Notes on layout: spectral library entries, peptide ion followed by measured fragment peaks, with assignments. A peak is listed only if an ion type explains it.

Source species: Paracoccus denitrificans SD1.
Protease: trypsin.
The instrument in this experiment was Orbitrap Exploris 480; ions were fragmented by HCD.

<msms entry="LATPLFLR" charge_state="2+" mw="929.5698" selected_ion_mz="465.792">
<x>70.0659 74.0607 86.0970 120.0809 157.1335 173.0919 175.1188 183.1494 185.1284 211.1439 286.1756 323.2075 364.7262 373.7309 400.2455 435.2702 548.3552 645.4078 746.4552 817.4918</x>
<rel>30 10 100 11 24 6 19 6 42 6 6 32 17 8 12 18 15 48 16 9</rel>
<annotation>"imm P" "imm T" "imm L/I" "imm F" "a2" "internal-AT" "y1" "internal-PL-CO" "b2" "internal-PL" "b3" "y5(2+)" "y6-H2O(2+)" "y6(2+)" "y7-H2O(2+)" "y3" "y4" "y5" "y6" "y7"</annotation>
</msms>
Match probability: 0.99

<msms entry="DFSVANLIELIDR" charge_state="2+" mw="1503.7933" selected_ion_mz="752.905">
<x>120.0809 159.1127 175.1190 187.1082 235.1076 258.1455 263.1022 290.1461 332.1238 350.1352 403.2297 431.1939 516.3150 520.2411 617.2574 627.3485 645.3571 730.3383 747.3665 758.4393 871.5215 968.5383 985.5668 1056.6053 1155.6718 1242.7107</x>
<rel>26 16 30 10 78 3 45 12 76 31 10 23 20 6 7 3 41 3 9 51 25 3 61 100 22 28</rel>
<annotation>"imm F" "internal-SV-CO" "y1" "internal-SV" "a2" "internal-SVA" "b2" "y2" "b3-H2O" "b3" "y3" "b4-H2O" "y4" "b5" "b6-NH3" "y5-H2O" "y5" "b7-NH3" "b7" "y6" "y7" "y8-NH3" "y8" "y9" "y10" "y11"</annotation>
</msms>
Match probability: 0.99

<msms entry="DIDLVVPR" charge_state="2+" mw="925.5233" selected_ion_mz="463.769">
<x>70.0659 72.0815 86.0970 88.0399 175.1189 201.1233 229.1180 255.1451 272.1716 328.1863 344.1448 371.2400 470.3083 583.3928 698.4189</x>
<rel>8 7 43 4 10 100 23 8 9 3 17 15 26 16 48</rel>
<annotation>"imm P" "imm V" "imm L/I" "a1" "y1" "a2" "b2" "y2-NH3" "y2" "internal-DLV" "b3" "y3" "y4" "y5" "y6"</annotation>
</msms>
Match probability: 0.99